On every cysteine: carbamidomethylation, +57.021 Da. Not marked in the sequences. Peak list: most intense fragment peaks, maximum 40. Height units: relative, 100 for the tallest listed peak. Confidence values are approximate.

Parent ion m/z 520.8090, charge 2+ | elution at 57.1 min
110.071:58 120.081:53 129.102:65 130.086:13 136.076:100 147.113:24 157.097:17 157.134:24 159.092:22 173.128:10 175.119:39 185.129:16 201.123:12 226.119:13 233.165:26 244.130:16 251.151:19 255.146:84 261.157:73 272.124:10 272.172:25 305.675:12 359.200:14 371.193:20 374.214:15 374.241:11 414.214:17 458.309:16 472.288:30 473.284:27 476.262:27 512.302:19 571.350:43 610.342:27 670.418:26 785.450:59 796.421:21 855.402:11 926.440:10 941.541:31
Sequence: VGVDVVLSPR
ID confidence: confident, 99%
Monoisotopic mass: 1039.6026 Da
Share of listed intensity explained: 44%
Bonds covered: 9 of 9
Measured neutral mass: 1039.603 Da
Order not fixed by the main ion series: none
Annotated peaks:
- 129.102: a_2
- 157.097: b_2
- 173.128: internal-LS-CO
- 175.119: y_1
- 201.123: internal-LS
- 255.146: y_2-NH3
- 272.124: internal-GVD
- 272.172: y_2
- 359.200: y_3
- 371.193: b_4
- 472.288: y_4
- 512.302: prec-NH3 2+
- 571.350: y_5
- 670.418: y_6
- 785.450: y_7
- 941.541: y_9
Apparently also in the isolation window: IHYFTNYGEGVWHVAQR (4+, m/z 520.01): b_2 251.151, y_3 374.214, b_3 414.214, y_4 473.284, y_5 610.342, y_6 796.421

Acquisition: Protease for the digest: trypsin. Precursors were fragmented using HCD; instrument: Orbitrap Exploris 480.